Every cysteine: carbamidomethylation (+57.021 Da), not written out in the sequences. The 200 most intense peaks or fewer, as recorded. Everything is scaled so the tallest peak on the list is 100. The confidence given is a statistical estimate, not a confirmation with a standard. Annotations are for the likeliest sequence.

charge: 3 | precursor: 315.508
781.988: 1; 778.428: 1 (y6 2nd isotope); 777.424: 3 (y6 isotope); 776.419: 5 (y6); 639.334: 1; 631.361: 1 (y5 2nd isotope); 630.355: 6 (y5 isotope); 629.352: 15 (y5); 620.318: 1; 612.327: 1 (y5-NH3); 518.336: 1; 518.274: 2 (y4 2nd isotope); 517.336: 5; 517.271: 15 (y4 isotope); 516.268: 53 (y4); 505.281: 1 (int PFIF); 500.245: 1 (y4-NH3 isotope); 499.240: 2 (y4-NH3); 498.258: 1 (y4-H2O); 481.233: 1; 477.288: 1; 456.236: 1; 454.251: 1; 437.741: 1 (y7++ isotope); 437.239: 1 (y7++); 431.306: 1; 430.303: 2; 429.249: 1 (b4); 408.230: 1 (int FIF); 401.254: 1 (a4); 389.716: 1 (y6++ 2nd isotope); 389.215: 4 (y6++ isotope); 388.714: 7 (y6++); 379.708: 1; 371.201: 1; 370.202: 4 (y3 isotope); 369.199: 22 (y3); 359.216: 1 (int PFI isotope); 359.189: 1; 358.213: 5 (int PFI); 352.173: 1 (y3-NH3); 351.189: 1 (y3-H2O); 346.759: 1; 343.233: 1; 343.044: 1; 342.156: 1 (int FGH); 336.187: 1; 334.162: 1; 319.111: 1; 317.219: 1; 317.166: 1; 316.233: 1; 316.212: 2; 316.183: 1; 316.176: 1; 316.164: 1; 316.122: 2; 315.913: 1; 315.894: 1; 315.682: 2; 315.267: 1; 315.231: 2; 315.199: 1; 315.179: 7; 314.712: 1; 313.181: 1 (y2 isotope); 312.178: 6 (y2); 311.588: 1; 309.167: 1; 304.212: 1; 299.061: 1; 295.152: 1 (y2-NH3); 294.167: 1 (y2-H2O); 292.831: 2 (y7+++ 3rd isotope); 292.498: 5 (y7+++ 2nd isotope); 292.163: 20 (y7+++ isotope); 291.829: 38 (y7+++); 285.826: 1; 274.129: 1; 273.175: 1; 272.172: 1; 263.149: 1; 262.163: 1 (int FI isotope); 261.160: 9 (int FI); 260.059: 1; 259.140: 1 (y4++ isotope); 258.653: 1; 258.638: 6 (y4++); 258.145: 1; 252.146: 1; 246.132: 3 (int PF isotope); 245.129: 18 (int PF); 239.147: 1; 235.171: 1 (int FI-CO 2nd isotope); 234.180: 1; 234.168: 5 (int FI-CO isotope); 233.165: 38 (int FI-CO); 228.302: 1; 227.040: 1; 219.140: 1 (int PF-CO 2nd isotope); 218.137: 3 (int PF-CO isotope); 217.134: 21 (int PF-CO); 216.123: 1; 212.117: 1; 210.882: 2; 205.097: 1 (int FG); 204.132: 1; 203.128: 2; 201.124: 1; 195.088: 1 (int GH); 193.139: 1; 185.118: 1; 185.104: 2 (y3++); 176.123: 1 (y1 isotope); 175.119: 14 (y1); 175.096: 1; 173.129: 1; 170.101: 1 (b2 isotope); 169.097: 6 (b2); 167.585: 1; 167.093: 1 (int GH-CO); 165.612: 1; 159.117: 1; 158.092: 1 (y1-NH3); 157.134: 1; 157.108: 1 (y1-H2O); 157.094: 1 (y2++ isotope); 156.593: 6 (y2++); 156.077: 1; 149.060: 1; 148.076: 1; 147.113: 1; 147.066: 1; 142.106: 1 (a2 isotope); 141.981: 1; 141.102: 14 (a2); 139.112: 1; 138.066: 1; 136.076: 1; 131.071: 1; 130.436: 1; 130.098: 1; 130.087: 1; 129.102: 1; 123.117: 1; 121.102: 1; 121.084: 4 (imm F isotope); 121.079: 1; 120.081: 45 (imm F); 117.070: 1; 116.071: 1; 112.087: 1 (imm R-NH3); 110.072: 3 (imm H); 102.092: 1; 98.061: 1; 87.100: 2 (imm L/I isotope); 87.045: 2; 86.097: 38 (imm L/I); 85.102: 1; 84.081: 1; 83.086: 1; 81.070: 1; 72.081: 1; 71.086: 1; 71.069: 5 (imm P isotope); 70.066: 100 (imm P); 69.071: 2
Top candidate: APFIFGHR (confident)
Mods: none
Share of listed intensity explained: 89%
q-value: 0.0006
Protein: Small ribosomal subunit protein uS2 (rpsB, Q0KA16)
Taxon: Cupriavidus necator
Measured neutral mass: 943.502 Da

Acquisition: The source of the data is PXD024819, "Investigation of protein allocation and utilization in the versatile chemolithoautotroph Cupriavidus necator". Taxonomy: Cupriavidus necator H16. Experimental condition: strain: H16 (DSM 428); genome: GCA_000009285.2; material: whole cells; setting: chemostat steady state; medium: minimal medium, ammonium limitation (fructose carbon source); dilution rate: 0.20 per hour. The proteins had been digested by trypsin. Mass spectrometer Q Exactive HF, fragmentation HCD.